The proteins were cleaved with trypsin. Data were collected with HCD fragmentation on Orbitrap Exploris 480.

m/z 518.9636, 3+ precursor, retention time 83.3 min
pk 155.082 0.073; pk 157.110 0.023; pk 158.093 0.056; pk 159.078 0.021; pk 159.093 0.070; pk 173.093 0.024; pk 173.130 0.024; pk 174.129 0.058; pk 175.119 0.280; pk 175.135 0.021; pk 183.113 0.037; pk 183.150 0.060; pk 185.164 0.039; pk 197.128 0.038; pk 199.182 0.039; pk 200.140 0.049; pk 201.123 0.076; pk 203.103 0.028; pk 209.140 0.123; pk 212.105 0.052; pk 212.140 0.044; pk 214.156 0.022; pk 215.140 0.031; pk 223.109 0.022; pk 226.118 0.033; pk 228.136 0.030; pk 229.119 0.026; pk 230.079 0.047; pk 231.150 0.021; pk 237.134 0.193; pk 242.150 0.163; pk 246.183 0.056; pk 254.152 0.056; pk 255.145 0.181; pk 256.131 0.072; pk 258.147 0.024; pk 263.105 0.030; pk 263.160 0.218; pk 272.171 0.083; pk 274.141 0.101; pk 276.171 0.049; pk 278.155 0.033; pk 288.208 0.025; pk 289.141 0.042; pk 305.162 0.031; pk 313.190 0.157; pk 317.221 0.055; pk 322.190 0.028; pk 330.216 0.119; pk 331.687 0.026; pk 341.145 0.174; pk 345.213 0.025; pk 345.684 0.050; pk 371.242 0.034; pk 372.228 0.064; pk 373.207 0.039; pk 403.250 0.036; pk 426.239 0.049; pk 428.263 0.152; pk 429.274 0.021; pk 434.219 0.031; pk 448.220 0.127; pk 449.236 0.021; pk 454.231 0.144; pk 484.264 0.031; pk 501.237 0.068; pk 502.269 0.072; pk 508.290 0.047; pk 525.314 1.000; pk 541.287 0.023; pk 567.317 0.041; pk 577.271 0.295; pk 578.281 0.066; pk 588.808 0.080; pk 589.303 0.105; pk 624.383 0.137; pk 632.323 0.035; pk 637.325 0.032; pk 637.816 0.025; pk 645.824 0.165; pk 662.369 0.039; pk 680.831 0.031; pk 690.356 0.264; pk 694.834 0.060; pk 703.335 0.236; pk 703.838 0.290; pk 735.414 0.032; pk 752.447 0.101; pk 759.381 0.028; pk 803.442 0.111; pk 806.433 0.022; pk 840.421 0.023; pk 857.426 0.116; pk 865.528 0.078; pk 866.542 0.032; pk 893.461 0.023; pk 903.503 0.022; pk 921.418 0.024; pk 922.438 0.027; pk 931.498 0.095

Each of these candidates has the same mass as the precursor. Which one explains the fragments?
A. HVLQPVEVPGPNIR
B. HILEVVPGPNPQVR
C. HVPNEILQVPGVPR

C, HVPNEILQVPGVPR.

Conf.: 0.99
Peak assignments: y(1) 175.119; y(2) 272.171; y(3) 371.242; y(4) 428.263; y(5) 525.314; y(5)++ 263.160; y(6) 624.383; y(7) 752.447; y(8) 865.528; b(2) 237.134; b(5) 577.271; b(5)++ 289.141; b(6) 690.356; b(6)++ 345.684; b(7) 803.442; b(8) 931.498; y(1)-H2O 157.110; y(1)-NH3 158.093; y(2)-NH3 255.145; y(5)-NH3 508.290; y(7)-NH3 735.414; a(2) 209.140; a(8) 903.503; int. PG 155.082; int. VP 197.128; int. QV-CO 200.140; int. PN 212.105; int. LQ-CO 214.156; int. QV 228.136; int. LQ 242.150; int. VPG 254.152; int. PNE 341.145; int. PNEI 454.231; int. PNEIL 567.317